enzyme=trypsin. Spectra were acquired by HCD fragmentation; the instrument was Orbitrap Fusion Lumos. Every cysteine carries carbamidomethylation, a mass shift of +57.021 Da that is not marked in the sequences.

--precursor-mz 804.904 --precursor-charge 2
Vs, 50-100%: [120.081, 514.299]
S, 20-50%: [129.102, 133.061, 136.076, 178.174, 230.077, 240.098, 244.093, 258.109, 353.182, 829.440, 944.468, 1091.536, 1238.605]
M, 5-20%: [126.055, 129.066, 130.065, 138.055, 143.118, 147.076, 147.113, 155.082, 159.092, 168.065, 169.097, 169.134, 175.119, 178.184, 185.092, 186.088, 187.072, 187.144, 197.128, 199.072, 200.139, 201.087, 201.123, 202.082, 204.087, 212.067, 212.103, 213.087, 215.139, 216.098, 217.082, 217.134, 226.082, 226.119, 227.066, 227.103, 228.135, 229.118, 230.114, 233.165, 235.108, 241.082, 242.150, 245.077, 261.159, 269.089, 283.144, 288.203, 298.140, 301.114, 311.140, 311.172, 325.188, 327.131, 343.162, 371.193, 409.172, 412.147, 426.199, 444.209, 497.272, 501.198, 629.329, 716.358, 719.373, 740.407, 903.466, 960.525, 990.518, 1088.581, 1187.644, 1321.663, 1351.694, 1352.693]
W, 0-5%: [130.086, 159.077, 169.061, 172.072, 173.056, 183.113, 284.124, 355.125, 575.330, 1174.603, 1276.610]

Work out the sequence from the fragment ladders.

Neutral mass 1607.793 Da (precursor m/z 804.904, 2+).

y ladder from the C-terminus, baseline water + proton = 19.018:
y1 175.119: +156.101 = R
y2 288.203: +113.084 = L/I
y4 514.299: +226.096 = a gap that fits E + P (order open)
y5 629.329: +115.030 = D
y6 716.358: +87.029 = S
y7 829.440: +113.082 = L/I
y8 944.468: +115.028 = a mass that would fit D
y9 1091.536: +147.068 = F
y10 1238.605: +147.069 = F
y11 1351.694: +113.089 = L/I
Delta mass, final y ion to intact peptide (MH+): 257.11 = a gap that fits A + W, or E + Q (order open)

b ions in order from the N-terminus, measured from a proton (1.007):
b2 258.109: +257.102 = a gap that fits A + W, or C(+57.02) + P, or E + Q (order open)
b3 371.193: +113.084 = L/I

Result: [257.102 Da]LFF[115.028 Da]LSD[226.096 Da]LR, incomplete where a mass is shown. Leu and Ile weigh the same, so both are written L.

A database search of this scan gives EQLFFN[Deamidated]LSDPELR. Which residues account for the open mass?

257.102: EQ, 257.101 by calculation
115.028: N[Deamidated], 115.027 by calculation
226.096: PE, 226.095 by calculation
Total: 1607.783 Da calculated, 1607.793 Da from the precursor.

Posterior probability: 99%
Fragment assignments: 175.119 y1 | 288.203 y2 | 514.299 y4 | 629.329 y5 | 716.358 y6 | 829.440 y7 | 944.468 y8 | 1091.536 y9 | 1238.605 y10 | 1351.694 y11 | 258.109 b2 | 371.193 b3 | 497.272 y4-NH3 | 240.098 b2-H2O | 241.082 b2-NH3 | 353.182 b3-H2O | 230.114 a2 | 120.081 immonium F | 1352.693 y11+i